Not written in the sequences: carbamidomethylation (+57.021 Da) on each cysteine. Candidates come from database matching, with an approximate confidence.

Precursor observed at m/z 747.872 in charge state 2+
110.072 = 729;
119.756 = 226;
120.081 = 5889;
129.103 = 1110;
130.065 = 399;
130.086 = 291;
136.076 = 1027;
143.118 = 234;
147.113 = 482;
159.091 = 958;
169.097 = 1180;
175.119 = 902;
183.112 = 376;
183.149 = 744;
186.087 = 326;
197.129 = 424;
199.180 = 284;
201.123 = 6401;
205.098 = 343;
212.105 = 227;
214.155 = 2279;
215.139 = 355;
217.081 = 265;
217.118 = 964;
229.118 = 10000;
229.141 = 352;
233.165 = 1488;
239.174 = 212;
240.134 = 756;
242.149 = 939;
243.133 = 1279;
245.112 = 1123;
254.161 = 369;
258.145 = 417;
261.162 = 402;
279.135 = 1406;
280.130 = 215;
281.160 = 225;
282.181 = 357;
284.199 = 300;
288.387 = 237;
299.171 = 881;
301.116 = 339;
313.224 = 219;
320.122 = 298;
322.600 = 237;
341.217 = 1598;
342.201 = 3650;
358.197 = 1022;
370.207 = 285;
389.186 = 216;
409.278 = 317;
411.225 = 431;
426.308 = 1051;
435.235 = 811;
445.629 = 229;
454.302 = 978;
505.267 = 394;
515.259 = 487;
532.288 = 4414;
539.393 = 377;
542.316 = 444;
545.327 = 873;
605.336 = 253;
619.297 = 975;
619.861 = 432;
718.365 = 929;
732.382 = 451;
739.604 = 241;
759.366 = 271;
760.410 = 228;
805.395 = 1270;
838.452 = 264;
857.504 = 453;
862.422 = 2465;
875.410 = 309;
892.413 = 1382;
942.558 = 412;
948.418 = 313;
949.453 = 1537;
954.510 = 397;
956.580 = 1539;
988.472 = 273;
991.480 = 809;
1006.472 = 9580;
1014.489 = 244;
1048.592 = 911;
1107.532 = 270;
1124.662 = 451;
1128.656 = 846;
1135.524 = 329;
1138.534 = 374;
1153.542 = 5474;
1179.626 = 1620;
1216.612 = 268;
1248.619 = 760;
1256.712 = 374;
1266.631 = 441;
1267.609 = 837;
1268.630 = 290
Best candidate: DLLFGSGSWPRPY
Match confidence: 0.99
Mods: none | Formula: C71H99N17O19 | Calculated monoisotopic mass: 1493.7303 Da | Share of listed intensity explained: 59% | Protein: Beta-hexosaminidase subunit alpha (HEXA, P06865) | Protein's organism: Homo sapiens | Neutral mass: 1493.729 Da | Residues the ladder does not order: D1-L2, P12-Y13
Peak annotations: y2 (279.135) | y3 (435.235) | y4 (532.288) | y5 (718.365) | y6 (805.395) | y7 (862.422) | y8 (949.453) | y9 (1006.472) | y10 (1153.542) | y11 (1266.631) | b2 (229.118) | b3 (342.201) | b11 (1216.612) | y4-NH3 (515.259) | y9-H2O (988.472) | y10-H2O (1135.524) | y11-H2O (1248.619) | b8-H2O (759.366) | a2 (201.123) | internal FG (205.098) | internal LF-CO (233.165) | internal PR (254.161) | internal LF (261.162) | imm F (120.081) | imm Y (136.076) | imm W (159.091)

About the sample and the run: The sample was taken from Homo sapiens. Conditions of this sample: run type: fraction series; strain: Hep3B; material: cells; health: hepatocellular carcinoma; method: Q Exactive, data-dependent LC-MS/MS; fraction: fraction 15. The fragmentation method was HCD.